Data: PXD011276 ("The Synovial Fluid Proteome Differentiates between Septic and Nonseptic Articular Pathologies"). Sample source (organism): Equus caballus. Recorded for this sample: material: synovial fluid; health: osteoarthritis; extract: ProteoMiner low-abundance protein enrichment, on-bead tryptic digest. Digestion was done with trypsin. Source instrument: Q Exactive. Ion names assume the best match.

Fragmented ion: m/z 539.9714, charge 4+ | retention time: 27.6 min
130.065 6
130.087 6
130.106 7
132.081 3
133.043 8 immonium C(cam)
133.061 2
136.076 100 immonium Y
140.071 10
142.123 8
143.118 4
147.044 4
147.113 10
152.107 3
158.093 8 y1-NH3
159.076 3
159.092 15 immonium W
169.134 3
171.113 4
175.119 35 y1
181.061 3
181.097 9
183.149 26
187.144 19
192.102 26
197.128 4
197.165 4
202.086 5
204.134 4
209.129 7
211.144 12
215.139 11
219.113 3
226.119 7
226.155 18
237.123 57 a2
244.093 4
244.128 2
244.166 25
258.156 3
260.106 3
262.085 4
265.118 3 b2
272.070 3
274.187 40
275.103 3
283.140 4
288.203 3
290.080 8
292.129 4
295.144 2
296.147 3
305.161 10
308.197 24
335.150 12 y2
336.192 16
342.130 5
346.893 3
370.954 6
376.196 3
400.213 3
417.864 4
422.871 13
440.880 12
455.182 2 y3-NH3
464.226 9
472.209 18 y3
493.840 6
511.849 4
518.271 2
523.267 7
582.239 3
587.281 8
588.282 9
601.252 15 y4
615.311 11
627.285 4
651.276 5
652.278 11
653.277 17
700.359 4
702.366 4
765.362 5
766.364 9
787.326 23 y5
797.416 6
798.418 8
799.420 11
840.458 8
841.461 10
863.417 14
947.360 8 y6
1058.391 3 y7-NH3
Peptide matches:
1. YTGDKC[Carbamidomethyl]ELDQC[Carbamidomethyl]WEHC[Carbamidomethyl]R | almost certain
Modified residues: carbamidomethylation on C6, carbamidomethylation on C11 and carbamidomethylation on C15
Calculated monoisotopic mass: 2155.8510 Da
Mass error: +2.5 ppm
Matched intensity: 33%
Backbone bonds with an ion: 7 of 15
Protein: Prolow-density lipoprotein receptor-related protein 1 (LRP1, F6PMY4)
Position in protein: 4243-4258
Protein's organism: Equus caballus
Order not shown by the fragments: Y1-T2, G3-Q10